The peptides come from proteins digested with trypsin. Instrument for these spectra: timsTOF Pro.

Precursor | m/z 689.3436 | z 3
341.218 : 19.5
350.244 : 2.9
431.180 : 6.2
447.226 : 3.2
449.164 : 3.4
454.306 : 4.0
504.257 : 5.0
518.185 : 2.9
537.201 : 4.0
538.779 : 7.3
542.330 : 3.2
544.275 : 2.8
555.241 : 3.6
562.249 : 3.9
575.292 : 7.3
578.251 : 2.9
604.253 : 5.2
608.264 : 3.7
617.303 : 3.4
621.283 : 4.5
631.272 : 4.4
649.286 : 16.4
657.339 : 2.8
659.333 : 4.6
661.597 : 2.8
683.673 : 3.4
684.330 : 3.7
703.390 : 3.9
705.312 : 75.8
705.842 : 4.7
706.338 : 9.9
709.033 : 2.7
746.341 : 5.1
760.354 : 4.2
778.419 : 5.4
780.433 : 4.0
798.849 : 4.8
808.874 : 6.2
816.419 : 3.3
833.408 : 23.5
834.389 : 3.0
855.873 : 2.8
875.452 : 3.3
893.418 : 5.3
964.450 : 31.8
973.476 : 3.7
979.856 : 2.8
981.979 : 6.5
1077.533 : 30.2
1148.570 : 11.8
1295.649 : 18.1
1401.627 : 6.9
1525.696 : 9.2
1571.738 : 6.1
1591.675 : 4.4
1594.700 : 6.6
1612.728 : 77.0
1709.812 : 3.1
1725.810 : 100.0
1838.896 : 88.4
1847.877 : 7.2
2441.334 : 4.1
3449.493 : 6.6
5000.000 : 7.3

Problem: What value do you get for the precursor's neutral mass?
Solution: 2065.009 Da, which is the difference m/z − 1.00728 multiplied by 3.

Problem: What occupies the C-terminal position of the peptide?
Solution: R, arginine.

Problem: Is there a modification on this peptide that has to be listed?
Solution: Yes, specifically carbamidomethylation on C15.

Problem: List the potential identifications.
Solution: NLLLSDDFALMKPWC(cam)SR
Assignment confidence: near certain, 99%
Competing matches: none close

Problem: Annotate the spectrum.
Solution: 341.22 b3+, 431.18 LSDD internal, 447.23 DFAL internal, 449.16 DDFA internal, 454.31 b4+, 608.26 y4+, 683.67 parent-NH3+++, 705.31 y5+, 705.84 y11++, 833.41 y6+, 964.45 y7+, 1077.53 y8+, 1148.57 y9+, 1295.65 y10+, 1525.70 y12+, 1594.70 y13-H2O+, 1612.73 y13+, 1725.81 y14+, 1838.90 y15+

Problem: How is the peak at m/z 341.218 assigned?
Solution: m/z 341.218 is labelled b3+, which refers to the first 3 residues (NLL), charge 1+.